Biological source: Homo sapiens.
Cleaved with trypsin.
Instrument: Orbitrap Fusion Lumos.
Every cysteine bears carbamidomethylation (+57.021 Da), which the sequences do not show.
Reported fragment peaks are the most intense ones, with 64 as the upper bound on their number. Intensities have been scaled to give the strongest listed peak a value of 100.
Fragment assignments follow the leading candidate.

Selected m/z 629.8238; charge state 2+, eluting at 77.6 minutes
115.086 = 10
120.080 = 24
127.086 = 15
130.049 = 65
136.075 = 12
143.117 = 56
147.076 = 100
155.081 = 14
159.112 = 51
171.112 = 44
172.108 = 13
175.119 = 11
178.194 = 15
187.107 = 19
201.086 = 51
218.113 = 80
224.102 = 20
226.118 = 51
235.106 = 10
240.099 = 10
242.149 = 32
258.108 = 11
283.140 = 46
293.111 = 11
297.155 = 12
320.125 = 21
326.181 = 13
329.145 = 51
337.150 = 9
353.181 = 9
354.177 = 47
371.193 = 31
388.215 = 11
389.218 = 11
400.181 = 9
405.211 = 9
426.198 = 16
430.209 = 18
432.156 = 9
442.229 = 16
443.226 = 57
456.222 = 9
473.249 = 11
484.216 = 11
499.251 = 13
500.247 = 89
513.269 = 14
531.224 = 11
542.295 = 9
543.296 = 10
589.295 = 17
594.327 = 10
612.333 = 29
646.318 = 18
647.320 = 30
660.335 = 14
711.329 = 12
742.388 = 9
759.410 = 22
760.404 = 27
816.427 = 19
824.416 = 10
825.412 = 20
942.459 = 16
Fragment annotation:
mz,ion
147.076,y1
500.247,y5
218.113,y2
130.049,y1-NH3
443.226,y4
143.117,a2
329.145,y3-NH3
201.086,y2-NH3
226.118,internal PQ
354.177,internal GPQA
283.140,internal GPQ
171.112,b2
242.149,b3
371.193,b4
647.320,y6
612.333,b6
760.404,y7
120.080,Imm-F
759.410,b7
816.427,b8
430.209,internal FGPQ
426.198,y4-NH3
442.229,internal AEQL
127.086,internal GP-CO
155.081,internal GP
499.251,b5
297.155,internal PQA
389.218,internal QLF
258.108,internal EQ
240.099,internal EQ-H2O
594.327,b6-H2O
353.181,b4-H2O
742.388,b7-NH3
Rank 1: AVAEQLFGPQAQ (99%)
Mods: none | Molecular formula: C56H87N15O18 | Mass error: -1.8 ppm | Share of listed intensity explained: 72% | Bonds covered: 9 of 11 | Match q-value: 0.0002 | Organism: Homo sapiens | Measured neutral mass: 1257.633 Da | Specificity: one end was not made by the enzyme | Order taken from the database: A1-V2, P9-Q10